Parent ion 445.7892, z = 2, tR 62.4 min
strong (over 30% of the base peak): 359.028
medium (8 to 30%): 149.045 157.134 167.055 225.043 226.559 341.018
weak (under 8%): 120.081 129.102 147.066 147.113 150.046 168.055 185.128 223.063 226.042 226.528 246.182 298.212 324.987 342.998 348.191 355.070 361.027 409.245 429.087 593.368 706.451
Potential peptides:
1. ALLALYVK (confidence 90%)
Mods: none
Formula: C44H75N9O10
Theoretical neutral mass: 889.5637 Da
Error: +0.2 ppm
Bond coverage: 5 of 7
Protein match: Cobalamin-independent methionine synthase MetE C-terminal/archaeal domain-containing protein (FOMPIDRAFT_1024052, S8FE31)
Position in protein: 232-239
Measured neutral mass: 889.564 Da
Residues the ladder does not order: A1-L2, A4-L5
Fragment assignments: 157.134: a2, 185.128: b2, 706.451: y6, 298.212: b3, 593.368: y5, 246.182: y2, 147.113: y1, 129.102: y1-18, 409.245: y3

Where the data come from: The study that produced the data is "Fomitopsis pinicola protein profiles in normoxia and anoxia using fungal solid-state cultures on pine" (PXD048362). In terms of species, the sample is from Fomitopsis pinicola. Cleavage enzyme: trypsin. Acquisition was done on Orbitrap Exploris 480.